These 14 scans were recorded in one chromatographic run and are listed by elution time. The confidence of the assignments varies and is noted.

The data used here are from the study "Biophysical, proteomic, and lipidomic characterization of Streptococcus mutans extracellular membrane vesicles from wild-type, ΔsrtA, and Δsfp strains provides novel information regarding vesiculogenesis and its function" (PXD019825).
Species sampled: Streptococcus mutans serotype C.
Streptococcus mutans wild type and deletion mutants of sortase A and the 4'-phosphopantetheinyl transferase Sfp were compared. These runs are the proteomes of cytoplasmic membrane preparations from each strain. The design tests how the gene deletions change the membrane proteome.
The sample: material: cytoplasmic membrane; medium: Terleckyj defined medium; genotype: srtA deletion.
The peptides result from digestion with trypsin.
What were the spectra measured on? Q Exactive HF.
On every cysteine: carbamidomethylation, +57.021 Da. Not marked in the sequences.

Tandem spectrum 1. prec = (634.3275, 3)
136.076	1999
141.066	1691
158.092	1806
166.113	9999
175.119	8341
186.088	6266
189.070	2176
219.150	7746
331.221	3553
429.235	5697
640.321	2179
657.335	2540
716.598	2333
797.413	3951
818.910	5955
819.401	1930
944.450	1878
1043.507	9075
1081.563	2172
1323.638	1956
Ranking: {"VFGIERPEDVTPNDRR isolated at M+1": "85%", "something unlisted": "15%"}
Fragment assignments:
136.076	1999 none
141.066	1691 none
158.092	1806 y1-NH3
166.113	9999 y2++
175.119	8341 y1
186.088	6266 none
189.070	2176 none
219.150	7746 a2
331.221	3553 y2
429.235	5697 y7++
640.321	2179 y5-NH3
657.335	2540 y5
716.598	2333 none
797.413	3951 none
818.910	5955 y14-NH3++
819.401	1930 none
944.450	1878 none
1043.507	9075 b9
1081.563	2172 none
1323.638	1956 b12-NH3

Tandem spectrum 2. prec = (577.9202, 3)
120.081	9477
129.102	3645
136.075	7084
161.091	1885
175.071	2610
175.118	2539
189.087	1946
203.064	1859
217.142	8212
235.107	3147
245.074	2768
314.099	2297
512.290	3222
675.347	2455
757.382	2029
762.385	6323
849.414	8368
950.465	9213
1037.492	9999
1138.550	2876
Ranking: {"N[Deamidated]SEDFTSTSSYSHIR": "90%"}
Fragment assignments:
120.081	9477 imm. F
129.102	3645 none
136.075	7084 imm. Y
161.091	1885 internal TS-CO
175.071	2610 a2
175.118	2539 y1
189.087	1946 internal TS
203.064	1859 b2
217.142	8212 none
235.107	3147 none
245.074	2768 internal ED
314.099	2297 b3-H2O
512.290	3222 y4
675.347	2455 y5
757.382	2029 none
762.385	6323 y6
849.414	8368 y7
950.465	9213 y8
1037.492	9999 y9
1138.550	2876 y10

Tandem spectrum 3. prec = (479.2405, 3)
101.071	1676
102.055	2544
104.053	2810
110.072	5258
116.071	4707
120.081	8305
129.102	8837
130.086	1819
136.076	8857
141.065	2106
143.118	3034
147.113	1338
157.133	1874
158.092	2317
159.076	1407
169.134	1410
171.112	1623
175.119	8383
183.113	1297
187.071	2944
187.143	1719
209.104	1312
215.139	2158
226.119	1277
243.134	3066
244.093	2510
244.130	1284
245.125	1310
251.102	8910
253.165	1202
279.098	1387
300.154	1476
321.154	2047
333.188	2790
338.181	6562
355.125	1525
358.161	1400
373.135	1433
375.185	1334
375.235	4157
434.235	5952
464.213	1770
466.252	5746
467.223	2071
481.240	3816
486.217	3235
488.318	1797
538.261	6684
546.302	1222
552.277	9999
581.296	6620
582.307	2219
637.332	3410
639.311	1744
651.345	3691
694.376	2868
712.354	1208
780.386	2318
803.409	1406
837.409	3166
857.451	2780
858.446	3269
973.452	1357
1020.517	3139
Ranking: {"IEDQLGEVAE[Methyl]YR": "85%", "something unlisted": "15%"}
Fragment assignments:
101.071	1676 imm. Q
102.055	2544 imm. E
104.053	2810 none
110.072	5258 none
116.071	4707 none
120.081	8305 none
129.102	8837 none
130.086	1819 none
136.076	8857 imm. Y
141.065	2106 none
143.118	3034 none
147.113	1338 none
157.133	1874 none
158.092	2317 y1-NH3
159.076	1407 none
169.134	1410 none
171.112	1623 none
175.119	8383 y1
183.113	1297 none
187.071	2944 none
187.143	1719 none
209.104	1312 none
215.139	2158 a2
226.119	1277 none
243.134	3066 b2
244.093	2510 none
244.130	1284 none
245.125	1310 none
251.102	8910 none
253.165	1202 none
279.098	1387 none
300.154	1476 internal LGE
321.154	2047 y2-NH3
333.188	2790 none
338.181	6562 y2
355.125	1525 internal EDQ-H2O
358.161	1400 b3
373.135	1433 internal EDQ
375.185	1334 none
375.235	4157 none
434.235	5952 none
464.213	1770 y3-NH3
466.252	5746 none
467.223	2071 none
481.240	3816 y3
486.217	3235 b4
488.318	1797 none
538.261	6684 none
546.302	1222 none
552.277	9999 y4
581.296	6620 b5-H2O
582.307	2219 none
637.332	3410 none
639.311	1744 none
651.345	3691 y5
694.376	2868 none
712.354	1208 none
780.386	2318 y6
803.409	1406 none
837.409	3166 y7
857.451	2780 none
858.446	3269 none
973.452	1357 none
1020.517	3139 none

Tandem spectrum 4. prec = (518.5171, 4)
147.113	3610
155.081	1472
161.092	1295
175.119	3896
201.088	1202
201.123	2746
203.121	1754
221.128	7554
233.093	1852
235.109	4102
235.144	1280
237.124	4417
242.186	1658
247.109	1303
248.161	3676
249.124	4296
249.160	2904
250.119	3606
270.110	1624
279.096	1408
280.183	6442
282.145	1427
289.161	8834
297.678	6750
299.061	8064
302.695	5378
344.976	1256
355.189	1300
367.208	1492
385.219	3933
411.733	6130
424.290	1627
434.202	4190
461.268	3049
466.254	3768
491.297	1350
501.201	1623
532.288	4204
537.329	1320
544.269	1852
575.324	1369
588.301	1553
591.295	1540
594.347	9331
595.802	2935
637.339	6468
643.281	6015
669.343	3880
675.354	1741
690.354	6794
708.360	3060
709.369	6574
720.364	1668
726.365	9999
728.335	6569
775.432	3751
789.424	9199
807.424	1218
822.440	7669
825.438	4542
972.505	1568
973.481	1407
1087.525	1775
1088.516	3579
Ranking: {"LKNYLSTYDFVGHFHTK isolated at M+1": "98%"}
Fragment assignments:
147.113	3610 y1
155.081	1472 none
161.092	1295 none
175.119	3896 none
201.088	1202 none
201.123	2746 none
203.121	1754 none
221.128	7554 none
233.093	1852 none
235.109	4102 none
235.144	1280 none
237.124	4417 none
242.186	1658 b2
247.109	1303 none
248.161	3676 y2
249.124	4296 none
249.160	2904 none
250.119	3606 none
270.110	1624 none
279.096	1408 none
280.183	6442 none
282.145	1427 none
289.161	8834 none
297.678	6750 none
299.061	8064 none
302.695	5378 none
344.976	1256 none
355.189	1300 none
367.208	1492 y3-H2O
385.219	3933 y3
411.733	6130 none
424.290	1627 none
434.202	4190 none
461.268	3049 none
466.254	3768 none
491.297	1350 none
501.201	1623 none
532.288	4204 y4
537.329	1320 none
544.269	1852 y9++
575.324	1369 none
588.301	1553 none
591.295	1540 none
594.347	9331 none
595.802	2935 none
637.339	6468 none
643.281	6015 none
669.343	3880 y5
675.354	1741 none
690.354	6794 none
708.360	3060 y6-H2O
709.369	6574 y6-H2O isotope
720.364	1668 none
726.365	9999 y6
728.335	6569 none
775.432	3751 none
789.424	9199 none
807.424	1218 y7-H2O
822.440	7669 none
825.438	4542 y7
972.505	1568 y8
973.481	1407 none
1087.525	1775 y9
1088.516	3579 none

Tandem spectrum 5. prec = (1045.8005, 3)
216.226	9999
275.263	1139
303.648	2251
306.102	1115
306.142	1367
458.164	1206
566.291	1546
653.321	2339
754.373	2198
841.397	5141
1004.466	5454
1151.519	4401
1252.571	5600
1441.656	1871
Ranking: {"QMTNKEASTGFVNDGNGMTFYSTSGYQAK isolated at M+1": "70%", "QMTNKEASTGFVNDGN[Deamidated]GMTFYSTSGYQAK": "15%", "something unlisted": "15%"}
A deamidated peptide is hard to tell from a heavier isotope of the unmodified one.
Fragment assignments, assuming the first:
216.226	9999 none
275.263	1139 none
303.648	2251 none
306.102	1115 none
306.142	1367 internal TGF
458.164	1206 b4-NH3
566.291	1546 y5
653.321	2339 y6
754.373	2198 y7
841.397	5141 y8
1004.466	5454 y9
1151.519	4401 y10
1252.571	5600 y11
1441.656	1871 none

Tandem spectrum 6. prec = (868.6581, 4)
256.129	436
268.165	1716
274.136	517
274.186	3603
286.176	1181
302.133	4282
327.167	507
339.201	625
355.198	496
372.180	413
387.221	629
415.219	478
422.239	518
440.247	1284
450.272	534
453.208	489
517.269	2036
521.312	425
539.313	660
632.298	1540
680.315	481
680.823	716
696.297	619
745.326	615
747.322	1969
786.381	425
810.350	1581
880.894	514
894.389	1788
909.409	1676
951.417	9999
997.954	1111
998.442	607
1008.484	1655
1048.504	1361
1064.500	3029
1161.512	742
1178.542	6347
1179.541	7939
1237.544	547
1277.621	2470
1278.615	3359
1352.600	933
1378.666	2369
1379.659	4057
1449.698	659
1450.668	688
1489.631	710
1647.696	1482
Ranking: {"SVDIPHHYVQNSVAYIGTHDNDVVNGWYDR isolated at M+1": "80%", "SVDIPHHYVQN[Deamidated]SVAYIGTHDNDVVNGWYDR": "15%"}
A deamidated peptide is hard to tell from a heavier isotope of the unmodified one.
Fragment assignments, assuming the first:
256.129	436 none
268.165	1716 none
274.136	517 a3
274.186	3603 none
286.176	1181 none
302.133	4282 b3
327.167	507 none
339.201	625 none
355.198	496 none
372.180	413 none
387.221	629 a4
415.219	478 b4
422.239	518 none
440.247	1284 none
450.272	534 none
453.208	489 y3
517.269	2036 none
521.312	425 none
539.313	660 none
632.298	1540 none
680.315	481 b12-H2O++
680.823	716 b12-NH3++
696.297	619 y5
745.326	615 y12++
747.322	1969 none
786.381	425 b7
810.350	1581 y6
880.894	514 y15++
894.389	1788 none
909.409	1676 y7
951.417	9999 none
997.954	1111 y17++
998.442	607 none
1008.484	1655 y8
1048.504	1361 b9
1064.500	3029 none
1161.512	742 none
1178.542	6347 none
1179.541	7939 none
1237.544	547 y10
1277.621	2470 none
1278.615	3359 none
1352.600	933 y11
1378.666	2369 none
1379.659	4057 b25-NH3++
1449.698	659 none
1450.668	688 none
1489.631	710 y12
1647.696	1482 y14

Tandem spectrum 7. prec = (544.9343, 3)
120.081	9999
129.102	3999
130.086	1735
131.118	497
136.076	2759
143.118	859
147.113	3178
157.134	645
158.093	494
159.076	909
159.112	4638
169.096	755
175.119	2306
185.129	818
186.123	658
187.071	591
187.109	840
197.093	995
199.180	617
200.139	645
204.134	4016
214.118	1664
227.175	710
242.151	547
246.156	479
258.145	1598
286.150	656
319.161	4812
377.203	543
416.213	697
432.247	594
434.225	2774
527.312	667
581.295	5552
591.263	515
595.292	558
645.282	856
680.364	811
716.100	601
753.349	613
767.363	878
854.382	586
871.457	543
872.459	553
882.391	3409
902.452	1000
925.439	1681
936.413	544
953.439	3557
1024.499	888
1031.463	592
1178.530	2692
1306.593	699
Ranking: {"VNLQFEEAVFGTEK with a sodium ion in place of a proton (+21.982 Da) (unlocalised)": "90%"}
Fragment assignments:
120.081	9999 imm. F
129.102	3999 y1-H2O
130.086	1735 y1-NH3
131.118	497 none
136.076	2759 none
143.118	859 none
147.113	3178 y1
157.134	645 none
158.093	494 none
159.076	909 internal GT
159.112	4638 none
169.096	755 none
175.119	2306 none
185.129	818 none
186.123	658 a2
187.071	591 none
187.109	840 none
197.093	995 b2-NH3
199.180	617 none
200.139	645 none
204.134	4016 none
214.118	1664 b2
227.175	710 none
242.151	547 internal LQ
246.156	479 none
258.145	1598 y2-H2O
286.150	656 none
319.161	4812 none
377.203	543 y3
416.213	697 y4-H2O
432.247	594 none
434.225	2774 y4
527.312	667 none
581.295	5552 y5
591.263	515 none
595.292	558 none
645.282	856 y11-NH3++
680.364	811 y6
716.100	601 none
753.349	613 b6
767.363	878 y13++
854.382	586 none
871.457	543 none
872.459	553 none
882.391	3409 b7
902.452	1000 none
925.439	1681 a8
936.413	544 b8-NH3
953.439	3557 b8
1024.499	888 none
1031.463	592 y9
1178.530	2692 y10
1306.593	699 y11

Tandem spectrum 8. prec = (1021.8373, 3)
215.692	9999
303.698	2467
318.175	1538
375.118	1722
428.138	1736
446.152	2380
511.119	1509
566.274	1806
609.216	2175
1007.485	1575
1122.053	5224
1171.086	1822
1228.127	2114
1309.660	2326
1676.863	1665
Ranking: {"DGDSAYLVTNNHVVKDAEKLEIMMAN[Deamidated]GK": "35%", "DGDSAYLVTNN[Deamidated]HVVKDAEKLEIMMANGK": "10%", "DGDSAYLVTN[Deamidated]NHVVKDAEKLEIMMANGK": "10%", "DGDSAYLVTNNHVVKDAEKLEIMMANGK isolated at M+1": "5%", "something unlisted": "40%"}
A deamidated peptide is hard to tell from a heavier isotope of the unmodified one.
Fragment assignments, assuming the first:
215.692	9999 none
303.698	2467 none
318.175	1538 none
375.118	1722 b4
428.138	1736 b5-H2O
446.152	2380 b5
511.119	1509 none
566.274	1806 none
609.216	2175 b6
1007.485	1575 y9
1122.053	5224 y20++
1171.086	1822 none
1228.127	2114 y22++
1309.660	2326 y23++
1676.863	1665 none

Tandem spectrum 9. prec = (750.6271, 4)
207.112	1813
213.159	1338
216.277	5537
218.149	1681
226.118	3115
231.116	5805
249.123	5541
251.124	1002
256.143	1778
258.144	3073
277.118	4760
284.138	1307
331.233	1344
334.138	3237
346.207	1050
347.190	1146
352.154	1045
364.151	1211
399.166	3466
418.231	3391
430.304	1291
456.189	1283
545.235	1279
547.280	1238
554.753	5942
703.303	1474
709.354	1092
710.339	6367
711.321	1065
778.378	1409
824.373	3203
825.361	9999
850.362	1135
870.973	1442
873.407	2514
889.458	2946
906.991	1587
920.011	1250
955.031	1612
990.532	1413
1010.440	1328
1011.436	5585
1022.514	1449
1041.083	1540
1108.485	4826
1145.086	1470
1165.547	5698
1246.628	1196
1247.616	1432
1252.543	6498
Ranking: {"VMFEGFSN[Deamidated]FQAFATKKEEYTNVVIAK": "35%", "VMFEGFSNFQAFATKKEEYTN[Deamidated]VVIAK": "20%", "VMFEGFSNFQ[Deamidated]AFATKKEEYTNVVIAK": "15%", "something unlisted": "30%"}
Localization is not certain.
Fragment assignments, assuming the first:
207.112	1813 none
213.159	1338 none
216.277	5537 none
218.149	1681 y2
226.118	3115 none
231.116	5805 b2
249.123	5541 none
251.124	1002 none
256.143	1778 none
258.144	3073 none
277.118	4760 none
284.138	1307 none
331.233	1344 y3
334.138	3237 none
346.207	1050 none
347.190	1146 none
352.154	1045 none
364.151	1211 none
399.166	3466 none
418.231	3391 none
430.304	1291 y4
456.189	1283 none
545.235	1279 none
547.280	1238 none
554.753	5942 none
703.303	1474 none
709.354	1092 none
710.339	6367 none
711.321	1065 b6
778.378	1409 none
824.373	3203 b21+++
825.361	9999 none
850.362	1135 none
870.973	1442 y15++
873.407	2514 none
889.458	2946 none
906.991	1587 none
920.011	1250 none
955.031	1612 none
990.532	1413 none
1010.440	1328 none
1011.436	5585 none
1022.514	1449 none
1041.083	1540 none
1108.485	4826 none
1145.086	1470 y20++
1165.547	5698 none
1246.628	1196 none
1247.616	1432 none
1252.543	6498 none

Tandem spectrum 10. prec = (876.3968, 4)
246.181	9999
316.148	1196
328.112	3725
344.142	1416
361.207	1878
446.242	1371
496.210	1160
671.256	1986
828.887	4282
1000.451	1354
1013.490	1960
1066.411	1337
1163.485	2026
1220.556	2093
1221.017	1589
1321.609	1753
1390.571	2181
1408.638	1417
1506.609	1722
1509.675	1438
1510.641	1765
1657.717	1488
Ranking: {"LDSYASSHTTPDDLDDIFTSGNHN[Deamidated]NFYLDVK": "45%", "LDSYASSHTTPDDLDDIFTSGNHNN[Deamidated]FYLDVK": "35%", "something unlisted": "20%"}
Localization is not certain.
Fragment assignments, assuming the first:
246.181	9999 y2
316.148	1196 b3
328.112	3725 internal PDD
344.142	1416 internal DDL
361.207	1878 y3
446.242	1371 none
496.210	1160 none
671.256	1986 none
828.887	4282 y14++
1000.451	1354 y17++
1013.490	1960 y8
1066.411	1337 none
1163.485	2026 none
1220.556	2093 y21++
1221.017	1589 none
1321.609	1753 y11
1390.571	2181 b13
1408.638	1417 y12
1506.609	1722 b27-NH3++
1509.675	1438 y13
1510.641	1765 none
1657.717	1488 none

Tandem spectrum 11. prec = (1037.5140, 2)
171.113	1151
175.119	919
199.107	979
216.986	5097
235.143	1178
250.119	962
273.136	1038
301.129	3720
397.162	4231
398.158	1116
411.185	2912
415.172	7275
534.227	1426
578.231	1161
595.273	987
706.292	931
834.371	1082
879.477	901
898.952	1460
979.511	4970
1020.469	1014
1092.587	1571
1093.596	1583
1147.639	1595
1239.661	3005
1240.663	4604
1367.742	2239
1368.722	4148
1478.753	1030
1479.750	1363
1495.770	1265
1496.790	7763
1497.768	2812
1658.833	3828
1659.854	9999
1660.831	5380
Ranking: {"NYHYQQFITAYENLLR isolated at M+1": "90%"}
Fragment assignments:
171.113	1151 none
175.119	919 y1
199.107	979 none
216.986	5097 none
235.143	1178 none
250.119	962 a2
273.136	1038 none
301.129	3720 none
397.162	4231 b3-H2O
398.158	1116 none
411.185	2912 none
415.172	7275 b3
534.227	1426 none
578.231	1161 b4
595.273	987 none
706.292	931 b5
834.371	1082 none
879.477	901 none
898.952	1460 none
979.511	4970 y8
1020.469	1014 none
1092.587	1571 y9
1093.596	1583 y9 isotope
1147.639	1595 none
1239.661	3005 y10
1240.663	4604 y10 isotope
1367.742	2239 y11
1368.722	4148 none
1478.753	1030 y12-NH3
1479.750	1363 y12-NH3 isotope
1495.770	1265 y12
1496.790	7763 none
1497.768	2812 none
1658.833	3828 y13
1659.854	9999 none
1660.831	5380 none

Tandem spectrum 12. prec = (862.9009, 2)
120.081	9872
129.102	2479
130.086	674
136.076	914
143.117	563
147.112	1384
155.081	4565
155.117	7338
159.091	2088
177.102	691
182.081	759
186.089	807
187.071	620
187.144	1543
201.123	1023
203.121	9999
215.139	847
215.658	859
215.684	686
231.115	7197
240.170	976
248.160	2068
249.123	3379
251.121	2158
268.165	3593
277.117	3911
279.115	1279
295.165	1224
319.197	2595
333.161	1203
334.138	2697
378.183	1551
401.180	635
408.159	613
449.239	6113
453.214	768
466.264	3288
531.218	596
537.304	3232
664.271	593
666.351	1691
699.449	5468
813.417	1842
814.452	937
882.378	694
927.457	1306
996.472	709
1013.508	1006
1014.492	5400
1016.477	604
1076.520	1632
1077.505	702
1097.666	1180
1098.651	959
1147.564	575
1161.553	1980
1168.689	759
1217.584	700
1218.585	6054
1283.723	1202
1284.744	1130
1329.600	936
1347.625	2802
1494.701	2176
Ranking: {"VMFEGFSNFQ[Deamidated]AFATK": "99%"}
Fragment assignments:
120.081	9872 imm. F
129.102	2479 y1-H2O
130.086	674 y1-NH3
136.076	914 none
143.117	563 none
147.112	1384 y1
155.081	4565 none
155.117	7338 none
159.091	2088 none
177.102	691 none
182.081	759 none
186.089	807 none
187.071	620 internal EG
187.144	1543 none
201.123	1023 none
203.121	9999 a2
215.139	847 none
215.658	859 none
215.684	686 none
231.115	7197 b2
240.170	976 none
248.160	2068 y2
249.123	3379 internal FE-CO
251.121	2158 internal MF-CO
268.165	3593 none
277.117	3911 internal FE
279.115	1279 internal MF
295.165	1224 none
319.197	2595 y3
333.161	1203 none
334.138	2697 internal FEG
378.183	1551 b3
401.180	635 none
408.159	613 internal MFE
449.239	6113 y4-NH3
453.214	768 none
466.264	3288 y4
531.218	596 none
537.304	3232 y5
664.271	593 none
666.351	1691 y6
699.449	5468 none
813.417	1842 y7
814.452	937 none
882.378	694 none
927.457	1306 y8
996.472	709 y9-H2O
1013.508	1006 none
1014.492	5400 y9
1016.477	604 none
1076.520	1632 none
1077.505	702 none
1097.666	1180 none
1098.651	959 none
1147.564	575 none
1161.553	1980 y10
1168.689	759 none
1217.584	700 none
1218.585	6054 y11
1283.723	1202 none
1284.744	1130 none
1329.600	936 y12-H2O
1347.625	2802 y12
1494.701	2176 y13

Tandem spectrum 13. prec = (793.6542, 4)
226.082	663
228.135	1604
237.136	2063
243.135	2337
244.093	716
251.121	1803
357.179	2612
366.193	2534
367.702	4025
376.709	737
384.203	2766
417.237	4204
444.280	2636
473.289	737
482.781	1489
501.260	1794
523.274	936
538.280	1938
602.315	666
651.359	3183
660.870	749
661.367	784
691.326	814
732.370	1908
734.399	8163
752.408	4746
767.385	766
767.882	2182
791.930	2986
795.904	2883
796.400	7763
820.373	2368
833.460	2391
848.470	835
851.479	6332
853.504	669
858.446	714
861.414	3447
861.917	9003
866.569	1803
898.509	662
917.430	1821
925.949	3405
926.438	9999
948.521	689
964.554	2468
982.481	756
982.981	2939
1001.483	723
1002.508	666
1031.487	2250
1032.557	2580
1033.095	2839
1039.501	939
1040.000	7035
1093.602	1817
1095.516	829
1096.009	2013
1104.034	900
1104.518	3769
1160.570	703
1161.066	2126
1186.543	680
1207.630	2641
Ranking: {"HVFPGLTVLENLEMGAFLSN[Deamidated]NREENLAR": "60%", "HVFPGLTVLENLEMGAFLSNNREEN[Deamidated]LAR": "20%", "HVFPGLTVLENLEMGAFLSNN[Deamidated]REENLAR": "10%"}
Localization is not certain.
Fragment assignments, assuming the first:
226.082	663 internal EN-H2O
228.135	1604 internal NL
237.136	2063 b2
243.135	2337 internal LE
244.093	716 internal EN
251.121	1803 none
357.179	2612 y6-H2O++
366.193	2534 y6++
367.702	4025 b7-H2O++
376.709	737 b7++
384.203	2766 b3
417.237	4204 b8-H2O++
444.280	2636 none
473.289	737 y4
482.781	1489 b9++
501.260	1794 y8++
523.274	936 none
538.280	1938 b5
602.315	666 y5
651.359	3183 b6
660.870	749 b12++
661.367	784 b12++ isotope
691.326	814 none
732.370	1908 y12++
734.399	8163 b7-H2O
752.408	4746 b7
767.385	766 none
767.882	2182 y13++
791.930	2986 none
795.904	2883 none
796.400	7763 y14++
820.373	2368 none
833.460	2391 b8-H2O
848.470	835 none
851.479	6332 b8
853.504	669 none
858.446	714 none
861.414	3447 none
861.917	9003 y15++
866.569	1803 none
898.509	662 none
917.430	1821 y16-H2O++
925.949	3405 none
926.438	9999 y16++
948.521	689 none
964.554	2468 b9
982.481	756 none
982.981	2939 y17++
1001.483	723 none
1002.508	666 none
1031.487	2250 y18-NH3++
1032.557	2580 none
1033.095	2839 none
1039.501	939 none
1040.000	7035 y18++
1093.602	1817 b10
1095.516	829 y19-H2O++
1096.009	2013 y19-NH3++
1104.034	900 none
1104.518	3769 y19++
1160.570	703 none
1161.066	2126 y20++
1186.543	680 y10-NH3
1207.630	2641 b11

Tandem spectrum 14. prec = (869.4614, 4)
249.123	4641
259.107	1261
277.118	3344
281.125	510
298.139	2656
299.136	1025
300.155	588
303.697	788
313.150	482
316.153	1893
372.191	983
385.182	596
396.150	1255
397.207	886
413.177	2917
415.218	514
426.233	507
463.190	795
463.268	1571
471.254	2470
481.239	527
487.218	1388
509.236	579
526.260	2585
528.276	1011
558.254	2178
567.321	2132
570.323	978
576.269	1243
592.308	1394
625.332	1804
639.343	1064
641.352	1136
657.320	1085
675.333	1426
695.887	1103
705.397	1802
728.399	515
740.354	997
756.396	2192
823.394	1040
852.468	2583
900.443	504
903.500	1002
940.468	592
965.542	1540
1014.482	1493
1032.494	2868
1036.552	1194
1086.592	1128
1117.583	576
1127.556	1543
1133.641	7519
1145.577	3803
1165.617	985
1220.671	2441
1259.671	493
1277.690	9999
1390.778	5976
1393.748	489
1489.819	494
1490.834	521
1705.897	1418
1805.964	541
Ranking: {"EFIDAVKN[Deamidated]NIPSNNLVDTVIGSPALFLEGMKK": "75%", "EFIDAVKNN[Deamidated]IPSNNLVDTVIGSPALFLEGMKK": "20%"}
Localization is not certain.
Fragment assignments, assuming the first:
249.123	4641 a2
259.107	1261 b2-H2O
277.118	3344 b2
281.125	510 internal PSN-H2O
298.139	2656 none
299.136	1025 internal PSN
300.155	588 internal IDA
303.697	788 none
313.150	482 internal GSPA
316.153	1893 none
372.191	983 b3-H2O
385.182	596 none
396.150	1255 none
397.207	886 none
413.177	2917 internal PSNN
415.218	514 internal VDTV
426.233	507 none
463.190	795 none
463.268	1571 y4
471.254	2470 internal KN[Deamidated]NI
481.239	527 none
487.218	1388 b4-H2O
509.236	579 none
526.260	2585 internal PSNNL
528.276	1011 none
558.254	2178 b5-H2O
567.321	2132 y10++
570.323	978 none
576.269	1243 b5
592.308	1394 y5
625.332	1804 internal PSNNLV
639.343	1064 y12++
641.352	1136 none
657.320	1085 b6-H2O
675.333	1426 b6
695.887	1103 y13++
705.397	1802 y6
728.399	515 none
740.354	997 none
756.396	2192 none
823.394	1040 none
852.468	2583 y7
900.443	504 b8-H2O
903.500	1002 none
940.468	592 none
965.542	1540 y8
1014.482	1493 b9-H2O
1032.494	2868 b9
1036.552	1194 none
1086.592	1128 none
1117.583	576 a10
1127.556	1543 b10-H2O
1133.641	7519 y10
1145.577	3803 b10
1165.617	985 y22++
1220.671	2441 y11
1259.671	493 y12-H2O
1277.690	9999 y12
1390.778	5976 y13
1393.748	489 none
1489.819	494 y14
1490.834	521 y14 isotope
1705.897	1418 y16
1805.964	541 none